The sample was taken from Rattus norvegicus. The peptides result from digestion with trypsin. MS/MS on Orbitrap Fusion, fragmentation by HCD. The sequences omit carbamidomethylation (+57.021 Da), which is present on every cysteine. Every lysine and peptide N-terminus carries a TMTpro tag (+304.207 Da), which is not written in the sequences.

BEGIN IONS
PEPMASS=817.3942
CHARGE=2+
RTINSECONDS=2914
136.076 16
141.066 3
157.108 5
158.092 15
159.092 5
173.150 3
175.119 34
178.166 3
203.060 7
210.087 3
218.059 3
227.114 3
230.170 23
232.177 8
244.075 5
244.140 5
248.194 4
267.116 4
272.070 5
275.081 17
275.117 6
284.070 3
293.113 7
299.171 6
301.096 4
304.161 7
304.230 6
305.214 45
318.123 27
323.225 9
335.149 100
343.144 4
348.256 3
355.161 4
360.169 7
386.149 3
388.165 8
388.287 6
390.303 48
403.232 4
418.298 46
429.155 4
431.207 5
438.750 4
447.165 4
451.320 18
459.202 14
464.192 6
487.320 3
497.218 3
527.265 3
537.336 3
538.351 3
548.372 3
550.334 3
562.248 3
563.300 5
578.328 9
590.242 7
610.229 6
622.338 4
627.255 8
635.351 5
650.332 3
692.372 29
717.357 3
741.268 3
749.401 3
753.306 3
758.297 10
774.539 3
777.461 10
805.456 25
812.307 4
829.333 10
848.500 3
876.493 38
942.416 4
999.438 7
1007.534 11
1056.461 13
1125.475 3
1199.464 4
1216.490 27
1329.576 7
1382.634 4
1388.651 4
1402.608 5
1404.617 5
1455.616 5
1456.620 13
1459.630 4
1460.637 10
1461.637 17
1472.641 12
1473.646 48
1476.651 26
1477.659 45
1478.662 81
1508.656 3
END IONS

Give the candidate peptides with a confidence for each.
ICGGLAMYECR - 99%

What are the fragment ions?
* 136.076 = imm. Y
* 157.108 = y1-H2O
* 158.092 = y1-NH3
* 175.119 = y1
* 218.059 = int CG
* 275.081 = int CGG
* 293.113 = int YE
* 299.171 = int GGLA
* 305.214 = intact tag
* 318.123 = y2-NH3
* 335.149 = y2
* 388.165 = int CGGL
* 390.303 = a1
* 418.298 = b1
* 447.165 = y3-NH3
* 464.192 = y3
* 550.334 = a2
* 578.328 = b2
* 610.229 = y4-NH3
* 627.255 = y4
* 635.351 = b3
* 692.372 = b4
* 741.268 = y5-NH3
* 758.297 = y5
* 777.461 = a5
* 805.456 = b5
* 812.307 = y6-NH3
* 829.333 = y6
* 848.500 = a6
* 876.493 = b6
* 942.416 = y7
* 999.438 = y8
* 1007.534 = b7
* 1056.461 = y9
* 1199.464 = y10-NH3
* 1216.490 = y10

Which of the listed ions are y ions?
y1, y2, y3, y4, y5, y6, y7, y8, y9 and y10.

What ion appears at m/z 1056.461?
m/z 1056.461 is labelled y9, which refers to the last 9 residues (GGLAMYECR), charge 1+.

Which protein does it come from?
Ubiquitin carboxyl-terminal hydrolase CYLD (Cyld, Q66H62), residues 787 to 797.

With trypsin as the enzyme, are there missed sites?
Count: 0.